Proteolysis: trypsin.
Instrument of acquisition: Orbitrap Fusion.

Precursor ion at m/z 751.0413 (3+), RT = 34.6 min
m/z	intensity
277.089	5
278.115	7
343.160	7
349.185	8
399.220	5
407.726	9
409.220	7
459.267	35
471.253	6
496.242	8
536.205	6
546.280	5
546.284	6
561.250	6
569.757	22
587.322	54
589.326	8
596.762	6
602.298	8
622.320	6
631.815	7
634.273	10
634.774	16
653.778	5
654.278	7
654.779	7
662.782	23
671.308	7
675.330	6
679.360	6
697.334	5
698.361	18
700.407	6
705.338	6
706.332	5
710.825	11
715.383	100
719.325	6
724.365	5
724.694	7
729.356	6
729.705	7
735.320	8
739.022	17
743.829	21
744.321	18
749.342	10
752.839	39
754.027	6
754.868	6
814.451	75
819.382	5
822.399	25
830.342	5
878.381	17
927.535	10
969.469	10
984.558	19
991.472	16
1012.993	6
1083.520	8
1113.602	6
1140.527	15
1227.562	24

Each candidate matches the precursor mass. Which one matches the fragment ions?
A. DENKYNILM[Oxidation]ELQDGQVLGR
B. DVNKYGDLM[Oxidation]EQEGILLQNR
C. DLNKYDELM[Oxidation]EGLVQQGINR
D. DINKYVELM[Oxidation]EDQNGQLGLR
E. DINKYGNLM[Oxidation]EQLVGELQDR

C, which is DLNKYDELM[Oxidation]EGLVQQGINR.

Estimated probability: 99%
Matched peaks:
ion	m/z
y4	459.27
y5	587.32
y6	715.38
y7	814.45
y7++	407.73
y8	927.54
y9	984.56
y10	1113.60
b3	343.16
b4	471.25
b6	749.34
b7	878.38
b8	991.47
b8++	496.24
b9++	569.76
b10++	634.27
b11++	662.78
b12++	719.33
y6-NH3	698.36
y7-NH3++	399.22
y11-NH3++	622.32
b9-NH3++	561.25
b11-H2O++	653.78
b11-NH3++	654.28
b12-NH3++	710.83
precursor-CH4SO+++	729.71
b11-NH3++ iso1	654.78